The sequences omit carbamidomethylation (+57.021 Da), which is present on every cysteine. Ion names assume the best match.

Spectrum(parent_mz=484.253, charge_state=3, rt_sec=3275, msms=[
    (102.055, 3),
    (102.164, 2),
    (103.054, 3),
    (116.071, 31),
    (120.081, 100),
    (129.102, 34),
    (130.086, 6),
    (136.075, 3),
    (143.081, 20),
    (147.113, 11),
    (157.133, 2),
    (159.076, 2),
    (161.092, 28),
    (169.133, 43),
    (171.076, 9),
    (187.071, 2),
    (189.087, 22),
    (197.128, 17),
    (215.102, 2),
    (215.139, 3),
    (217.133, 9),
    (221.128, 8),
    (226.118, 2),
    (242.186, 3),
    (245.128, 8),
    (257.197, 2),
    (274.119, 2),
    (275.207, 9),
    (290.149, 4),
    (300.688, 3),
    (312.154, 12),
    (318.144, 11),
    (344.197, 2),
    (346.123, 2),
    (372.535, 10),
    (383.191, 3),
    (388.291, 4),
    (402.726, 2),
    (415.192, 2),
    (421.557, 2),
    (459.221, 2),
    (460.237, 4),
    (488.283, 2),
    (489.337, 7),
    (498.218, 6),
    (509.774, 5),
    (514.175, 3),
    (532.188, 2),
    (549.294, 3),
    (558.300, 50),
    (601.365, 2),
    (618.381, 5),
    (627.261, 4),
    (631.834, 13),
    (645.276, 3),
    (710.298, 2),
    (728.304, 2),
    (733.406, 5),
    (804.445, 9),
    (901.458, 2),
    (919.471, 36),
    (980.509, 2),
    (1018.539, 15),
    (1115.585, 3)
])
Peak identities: {"102.055": "E immonium", "120.081": "F immonium", "129.102": "y1-H2O", "130.086": "y1-NH3", "147.113": "y1", "159.076": "int(DA-CO)", "161.092": "a2", "169.133": "int(PV-CO)", "171.076": "b2-H2O", "187.071": "int(DA)", "189.087": "b2", "197.128": "int(PV)", "215.102": "int(VD)", "215.139": "int(TL)", "217.133": "int(FP-CO)", "242.186": "int(LK)", "245.128": "int(FP)", "257.197": "y2-H2O", "275.207": "y2", "300.688": "y5-H2O²⁺", "312.154": "int(PVD)", "318.144": "b3-H2O", "344.197": "int(FPV)", "346.123": "int(DET)", "372.535": "y10³⁺", "383.191": "int(PVDA)", "388.291": "y3", "402.726": "y7²⁺", "415.192": "b4-H2O", "421.557": "y11³⁺", "459.221": "int(FPVD)", "460.237": "y8²⁺", "489.337": "y4", "498.218": "int(PVDAD)", "509.774": "y9²⁺", "549.294": "y10-H2O²⁺", "558.300": "y10²⁺", "618.381": "y5", "627.261": "int(PVDADE)", "631.834": "y11²⁺", "733.406": "y6", "804.445": "y7", "901.458": "y8-H2O", "919.471": "y8", "1018.539": "y9", "1115.585": "y10"}
Possible peptides:
1. STFPVDADETLKK (prob. 99%)
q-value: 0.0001; Protein match: GRAM domain-containing protein (AXG93_392s1190, A0A176WSL9); Position in protein: 180-192; Order taken from the database: S1-T2

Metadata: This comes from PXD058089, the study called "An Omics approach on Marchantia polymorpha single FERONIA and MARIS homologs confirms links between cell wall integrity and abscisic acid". The sample was taken from Marchantia polymorpha. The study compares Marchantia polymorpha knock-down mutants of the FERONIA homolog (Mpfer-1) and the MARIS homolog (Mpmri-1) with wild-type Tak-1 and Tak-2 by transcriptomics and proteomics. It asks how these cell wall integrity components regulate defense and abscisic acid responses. The proteins had been digested by trypsin. Acquisition details: instrument Q Exactive Plus, fragmentation HCD.